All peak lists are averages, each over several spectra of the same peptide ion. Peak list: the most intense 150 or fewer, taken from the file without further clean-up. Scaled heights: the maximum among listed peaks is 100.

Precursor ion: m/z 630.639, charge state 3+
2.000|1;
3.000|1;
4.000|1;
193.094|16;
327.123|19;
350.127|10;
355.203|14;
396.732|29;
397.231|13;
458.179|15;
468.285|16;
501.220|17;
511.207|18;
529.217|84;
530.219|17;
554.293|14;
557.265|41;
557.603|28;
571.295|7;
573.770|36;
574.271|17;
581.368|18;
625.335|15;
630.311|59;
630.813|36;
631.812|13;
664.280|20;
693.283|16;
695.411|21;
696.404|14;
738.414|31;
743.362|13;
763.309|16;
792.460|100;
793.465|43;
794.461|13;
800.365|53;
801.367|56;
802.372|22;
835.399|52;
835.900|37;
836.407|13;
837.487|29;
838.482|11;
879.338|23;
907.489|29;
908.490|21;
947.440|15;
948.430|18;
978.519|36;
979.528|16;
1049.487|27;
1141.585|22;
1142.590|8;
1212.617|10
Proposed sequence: GYPSDSAAYADPNLIAHK
Conf.: 99%
Molecular formula: C84H124N22O28; Theoretical neutral mass: 1888.8955 Da; Explained intensity: 58%; Bond coverage: 11 of 17; Residues the ladder does not order: G1-Y2, P3-S4, D5-A7, A16-K18
Ions assigned: 355.203 = y3; 468.285 = y4; 581.368 = y5; 695.411 = y6; 792.460 = y7; 396.732 = y7++; 907.489 = y8; 978.519 = y9; 1141.585 = y10; 571.295 = y10++; 1212.617 = y11; 743.362 = y14++; 835.399 = y16++; 557.265 = y16+++; 193.094 = a2; 327.123 = DPN internal; 350.127 = YAD internal; 458.179 = PSDSA internal; 529.217 = PSDSAA internal; 397.231 = y7++ isotope; 530.219 = PSDSAA internal isotope; 557.603 = y16+++ isotope; 696.404 = y6 isotope; 793.465 = y7 isotope; 794.461 = y7 2nd isotope; 835.900 = y16++ isotope; 836.407 = y16++ 2nd isotope; 908.490 = y8 isotope; 979.528 = y9 isotope; 1142.590 = y10 isotope

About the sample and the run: The origin of the sample is Zea mays. Fragmentation = CID.